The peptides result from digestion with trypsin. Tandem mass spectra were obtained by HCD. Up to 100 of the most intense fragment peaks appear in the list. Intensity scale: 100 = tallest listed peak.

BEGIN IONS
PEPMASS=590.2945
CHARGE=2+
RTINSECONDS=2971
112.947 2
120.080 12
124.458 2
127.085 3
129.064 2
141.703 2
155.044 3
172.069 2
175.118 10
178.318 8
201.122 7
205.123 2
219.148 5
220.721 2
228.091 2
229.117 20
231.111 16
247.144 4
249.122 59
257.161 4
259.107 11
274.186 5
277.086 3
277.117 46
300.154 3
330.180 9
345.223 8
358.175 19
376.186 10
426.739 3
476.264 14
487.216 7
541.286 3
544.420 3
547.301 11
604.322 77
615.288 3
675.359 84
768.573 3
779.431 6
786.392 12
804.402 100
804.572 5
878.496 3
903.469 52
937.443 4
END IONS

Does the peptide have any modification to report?
No modification to report.

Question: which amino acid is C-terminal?
R (arginine).

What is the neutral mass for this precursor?
1178.574 Da, the result of (m/z minus 1.00728) times 2.

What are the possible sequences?
1. EFVEAGAMAVR | 99%

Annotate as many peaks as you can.
804.40 -> y8, 675.36 -> y7, 604.32 -> y6, 249.12 -> a2, 903.47 -> y9, 277.12 -> b2, 229.12 -> int. VE, 358.18 -> b3-H2O, 476.26 -> y4, 120.08 -> imm(F), 786.39 -> y8-H2O, 547.30 -> y5, 259.11 -> b2-H2O, 376.19 -> b3, 175.12 -> y1, 345.22 -> y3, 201.12 -> int. VE-CO, 487.22 -> b4-H2O, 219.15 -> int. FV-CO, 274.19 -> y2, 247.14 -> int. FV, 257.16 -> y2-NH3, 300.15 -> int. VEA, 129.06 -> int. AG